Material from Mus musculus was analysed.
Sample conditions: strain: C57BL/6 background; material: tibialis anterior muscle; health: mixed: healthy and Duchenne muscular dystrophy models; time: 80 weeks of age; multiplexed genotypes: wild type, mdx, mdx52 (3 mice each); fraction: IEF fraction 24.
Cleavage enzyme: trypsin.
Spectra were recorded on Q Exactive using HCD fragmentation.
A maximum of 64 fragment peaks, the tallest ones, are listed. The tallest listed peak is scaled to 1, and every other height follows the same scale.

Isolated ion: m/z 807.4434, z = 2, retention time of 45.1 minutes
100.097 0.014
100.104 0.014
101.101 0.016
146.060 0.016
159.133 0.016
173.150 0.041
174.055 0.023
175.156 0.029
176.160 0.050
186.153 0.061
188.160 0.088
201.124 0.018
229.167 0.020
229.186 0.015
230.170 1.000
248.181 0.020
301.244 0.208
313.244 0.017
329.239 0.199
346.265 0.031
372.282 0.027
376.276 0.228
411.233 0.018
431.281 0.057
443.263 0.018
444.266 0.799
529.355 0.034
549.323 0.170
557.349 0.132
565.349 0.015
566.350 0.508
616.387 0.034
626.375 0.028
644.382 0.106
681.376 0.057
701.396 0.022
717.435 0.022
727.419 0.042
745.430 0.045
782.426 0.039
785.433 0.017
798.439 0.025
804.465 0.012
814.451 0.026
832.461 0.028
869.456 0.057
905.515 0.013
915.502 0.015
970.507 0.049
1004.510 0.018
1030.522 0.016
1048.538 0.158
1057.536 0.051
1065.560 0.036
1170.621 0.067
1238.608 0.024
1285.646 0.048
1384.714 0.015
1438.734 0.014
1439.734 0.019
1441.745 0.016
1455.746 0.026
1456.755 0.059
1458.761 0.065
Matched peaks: 376.276 = y1; 566.350 = y2; 681.376 = y3; 782.426 = y4; 869.456 = y5; 970.507 = y6; 1057.536 = y7; 1170.621 = y8; 1285.646 = y9; 329.239 = b1; 444.266 = b2; 557.349 = b3; 644.382 = b4; 745.430 = b5; 832.461 = b6; 1048.538 = b8; 1238.608 = b9; 549.323 = y2-NH3; 626.375 = b4-H2O; 727.419 = b5-H2O; 814.451 = b6-H2O; 915.502 = b7-H2O; 1030.522 = b8-H2O; 301.244 = a1; 529.355 = a3; 616.387 = a4; 717.435 = a5; 804.465 = a6; 798.439 = prec-H2O 2+; 201.124 = int(LS); 230.170 = cleaved tag
Proposed peptides:
1. [TMT6plex]-VDLSTSTDW[Trp->Kynurenin]K[TMT6plex], very likely
PTMs: a TMT 6/10/11-plex tag on the N-terminus, oxidation to kynurenine on W9 and a TMT 6/10/11-plex tag on K10 | Formula: C65[13C]8H118N14[15N]2O24 | Calculated monoisotopic mass: 1612.8714 Da | Precursor error: +0.5 ppm | Bond coverage: 9 of 9 | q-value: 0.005 | Source protein: ADP-ribose glycohydrolase MACROD1 (Macrod1, Q922B1) | Observed mass: 1612.872 Da | Stretches of unproven order: none